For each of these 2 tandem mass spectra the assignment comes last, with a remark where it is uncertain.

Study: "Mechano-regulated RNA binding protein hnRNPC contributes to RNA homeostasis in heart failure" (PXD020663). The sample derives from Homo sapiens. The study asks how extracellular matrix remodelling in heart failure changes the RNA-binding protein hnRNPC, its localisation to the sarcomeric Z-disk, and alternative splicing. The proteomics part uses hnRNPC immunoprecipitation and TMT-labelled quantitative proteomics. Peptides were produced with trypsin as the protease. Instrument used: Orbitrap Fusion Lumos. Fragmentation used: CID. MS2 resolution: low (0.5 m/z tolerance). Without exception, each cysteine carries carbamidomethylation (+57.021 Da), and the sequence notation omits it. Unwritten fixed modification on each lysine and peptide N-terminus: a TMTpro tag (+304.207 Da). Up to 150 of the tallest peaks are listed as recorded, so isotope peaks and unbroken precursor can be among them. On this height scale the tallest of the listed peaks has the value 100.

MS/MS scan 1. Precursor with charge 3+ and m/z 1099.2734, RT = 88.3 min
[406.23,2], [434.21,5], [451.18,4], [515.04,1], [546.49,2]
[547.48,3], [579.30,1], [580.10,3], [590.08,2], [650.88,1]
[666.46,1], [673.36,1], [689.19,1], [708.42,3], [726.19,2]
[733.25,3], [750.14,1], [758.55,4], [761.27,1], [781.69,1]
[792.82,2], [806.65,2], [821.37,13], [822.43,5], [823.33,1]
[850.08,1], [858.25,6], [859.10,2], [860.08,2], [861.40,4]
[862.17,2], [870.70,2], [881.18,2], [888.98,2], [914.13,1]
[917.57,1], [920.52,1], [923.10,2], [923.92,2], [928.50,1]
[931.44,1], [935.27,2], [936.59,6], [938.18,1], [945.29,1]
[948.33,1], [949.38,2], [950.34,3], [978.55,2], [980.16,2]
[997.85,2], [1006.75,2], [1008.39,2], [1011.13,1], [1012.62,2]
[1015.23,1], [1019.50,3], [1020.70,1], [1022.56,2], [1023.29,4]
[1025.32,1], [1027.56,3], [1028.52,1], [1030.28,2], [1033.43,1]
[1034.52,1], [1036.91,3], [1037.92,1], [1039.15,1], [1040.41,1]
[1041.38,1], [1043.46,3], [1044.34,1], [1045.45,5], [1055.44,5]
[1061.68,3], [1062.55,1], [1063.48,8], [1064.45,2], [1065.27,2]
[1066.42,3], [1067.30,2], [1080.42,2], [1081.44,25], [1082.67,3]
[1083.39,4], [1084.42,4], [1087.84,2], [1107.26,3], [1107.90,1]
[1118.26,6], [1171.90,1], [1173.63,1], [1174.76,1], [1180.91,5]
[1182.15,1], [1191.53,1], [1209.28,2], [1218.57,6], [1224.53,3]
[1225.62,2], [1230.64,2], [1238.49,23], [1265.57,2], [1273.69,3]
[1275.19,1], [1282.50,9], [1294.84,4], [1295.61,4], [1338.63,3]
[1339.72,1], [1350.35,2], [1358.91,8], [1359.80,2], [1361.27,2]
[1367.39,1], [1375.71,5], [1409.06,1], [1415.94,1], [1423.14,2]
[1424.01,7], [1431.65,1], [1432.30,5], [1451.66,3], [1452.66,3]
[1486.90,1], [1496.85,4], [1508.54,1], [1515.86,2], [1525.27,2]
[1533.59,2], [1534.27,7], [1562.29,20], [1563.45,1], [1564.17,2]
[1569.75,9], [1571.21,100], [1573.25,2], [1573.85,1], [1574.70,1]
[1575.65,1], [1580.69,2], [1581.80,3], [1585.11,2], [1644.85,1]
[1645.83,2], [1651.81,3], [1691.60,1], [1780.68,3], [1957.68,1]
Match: ELWQSIYNLEAEKFDLQEK (99%)
Bond coverage: 14 of 18
Protein match: Troponin T, cardiac muscle (TNNT2, P45379)
Residues: 245-263
Stretches of unproven order: E1-W3, S5-I6, E10-A11
Peak assignments:
y1 +K: 451.18
y3 +QE: 708.42
y4 +L: 821.37
y5 +D: 936.59
y6 +F: 1083.39
y7 2+ +K: 758.55
y13 2+: 1118.26
y16 2+ +QSI: 1282.50
b3 +ELW: 733.25
b4 +Q: 861.40
b6 +SI: 1061.68
b7 +Y: 1224.53
b8 +N: 1338.63
b9 +L: 1451.66
b11 +EA: 1651.81
b12 +E: 1780.68
b13 2+ +K: 1107.26
b15 2+ +FD: 1238.49
b16 2+ +L: 1294.84
b17 2+ +Q: 1358.91
b6-H2O: 1043.46
y4 isotope: 822.43
b6-H2O isotope: 1044.34
b6 isotope: 1062.55
b7 isotope: 1225.62
b8 isotope: 1339.72
b9 isotope: 1452.66

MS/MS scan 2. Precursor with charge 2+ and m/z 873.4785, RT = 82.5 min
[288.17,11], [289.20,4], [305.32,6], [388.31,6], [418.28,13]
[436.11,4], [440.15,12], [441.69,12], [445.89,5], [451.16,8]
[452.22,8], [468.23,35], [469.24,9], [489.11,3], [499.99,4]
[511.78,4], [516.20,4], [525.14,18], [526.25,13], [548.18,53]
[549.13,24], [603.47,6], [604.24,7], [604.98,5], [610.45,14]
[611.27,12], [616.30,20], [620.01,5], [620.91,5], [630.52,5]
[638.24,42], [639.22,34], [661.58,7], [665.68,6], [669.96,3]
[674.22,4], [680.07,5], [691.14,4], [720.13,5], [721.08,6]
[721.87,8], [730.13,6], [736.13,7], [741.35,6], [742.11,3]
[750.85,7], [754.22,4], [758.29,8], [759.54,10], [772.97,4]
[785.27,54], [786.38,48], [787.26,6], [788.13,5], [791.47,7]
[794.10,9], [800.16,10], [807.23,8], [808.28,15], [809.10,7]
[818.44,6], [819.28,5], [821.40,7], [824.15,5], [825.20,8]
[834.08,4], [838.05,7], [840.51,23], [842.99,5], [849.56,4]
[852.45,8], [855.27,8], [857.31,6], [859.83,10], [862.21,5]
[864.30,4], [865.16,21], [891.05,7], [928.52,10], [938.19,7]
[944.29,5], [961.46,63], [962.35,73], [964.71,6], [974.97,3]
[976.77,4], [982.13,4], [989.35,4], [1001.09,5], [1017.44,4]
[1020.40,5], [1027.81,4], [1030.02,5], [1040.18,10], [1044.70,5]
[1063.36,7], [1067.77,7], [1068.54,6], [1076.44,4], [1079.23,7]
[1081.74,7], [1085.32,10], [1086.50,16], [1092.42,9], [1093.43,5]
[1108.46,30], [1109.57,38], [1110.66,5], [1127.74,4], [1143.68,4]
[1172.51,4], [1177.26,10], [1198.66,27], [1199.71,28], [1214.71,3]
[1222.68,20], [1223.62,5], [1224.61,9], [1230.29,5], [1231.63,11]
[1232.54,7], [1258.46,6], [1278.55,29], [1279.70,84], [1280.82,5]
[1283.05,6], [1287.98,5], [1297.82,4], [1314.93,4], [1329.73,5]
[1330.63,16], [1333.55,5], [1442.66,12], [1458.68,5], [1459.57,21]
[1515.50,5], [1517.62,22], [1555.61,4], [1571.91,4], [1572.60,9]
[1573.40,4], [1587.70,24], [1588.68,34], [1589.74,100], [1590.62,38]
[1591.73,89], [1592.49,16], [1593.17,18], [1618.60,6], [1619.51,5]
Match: YGLFPANYVELR (80%)
Peak assignments:
y2 +LR: 288.17
y4 +VE: 516.20
y8: 961.46
y9 +F: 1108.46
y11 +GL: 1278.55
b1 +Y: 468.23
b2 +G: 525.14
b3 +L: 638.24
b4 +F: 785.27
b9: 1329.73
b10 +E: 1458.68
a1: 440.15
b1 isotope: 469.24